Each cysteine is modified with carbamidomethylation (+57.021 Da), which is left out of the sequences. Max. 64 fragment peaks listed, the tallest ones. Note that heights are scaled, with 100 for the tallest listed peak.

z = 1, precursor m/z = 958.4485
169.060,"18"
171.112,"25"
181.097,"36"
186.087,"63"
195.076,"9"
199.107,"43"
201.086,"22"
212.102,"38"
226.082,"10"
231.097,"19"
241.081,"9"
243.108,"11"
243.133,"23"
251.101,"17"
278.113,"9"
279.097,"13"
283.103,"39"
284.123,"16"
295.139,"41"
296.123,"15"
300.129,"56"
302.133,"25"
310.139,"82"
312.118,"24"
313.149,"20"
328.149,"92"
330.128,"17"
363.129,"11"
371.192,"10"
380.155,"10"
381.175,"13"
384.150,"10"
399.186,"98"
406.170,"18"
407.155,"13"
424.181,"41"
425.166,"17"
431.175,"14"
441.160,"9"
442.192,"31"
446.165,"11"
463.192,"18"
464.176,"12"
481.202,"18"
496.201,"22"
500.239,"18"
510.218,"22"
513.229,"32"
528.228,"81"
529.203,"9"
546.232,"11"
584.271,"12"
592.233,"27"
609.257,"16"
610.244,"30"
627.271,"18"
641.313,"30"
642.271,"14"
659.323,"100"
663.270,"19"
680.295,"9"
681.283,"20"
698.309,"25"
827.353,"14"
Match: GQNPTEAEL
Confidence: 0.99
Other contenders: -
Mods: none; Calculated mass: 957.4403 Da; Precursor mass error: +0.9 ppm; Intensity explained: 58%; Bonds covered: 5 of 8; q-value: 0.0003; Precursor neutral mass: 957.441 Da
Identified fragments:
b2+: 186.09
y2-H2O+: 243.13
TEA-H2O internal: 284.12
NPT-H2O internal: 295.14
b3+: 300.13
TEA internal: 302.13
PTE-H2O internal: 310.14
EAE-H2O internal: 312.12
NPT internal: 313.15
PTE internal: 328.15
EAE internal: 330.13
b4-NH3+: 380.16
PTEA internal: 399.19
TEAE internal: 431.18
NPTE internal: 442.19
b5-NH3+: 481.20
PTEAE internal: 528.23
b6-H2O+: 609.26
b6-NH3+: 610.24
b6+: 627.27
y6-H2O+: 641.31
y6+: 659.32
b7-H2O+: 680.30
b7-NH3+: 681.28
b7+: 698.31
b8+: 827.35

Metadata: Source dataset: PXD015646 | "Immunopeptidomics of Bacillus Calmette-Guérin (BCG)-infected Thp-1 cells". Recorded for this sample: organism: Homo sapiens infected with Mycobacterium bovis BCG; strain: THP-1; material: macrophage-like cells (PMA-differentiated); treatment: infection with BCG-GFP; extract: HLA class I-bound peptides (W6/32 immunoprecipitation); fraction: pooled odd HPLC fractions. Sample preparation did not include digestion with a protease. Measurements were performed with Orbitrap Fusion Lumos as the instrument.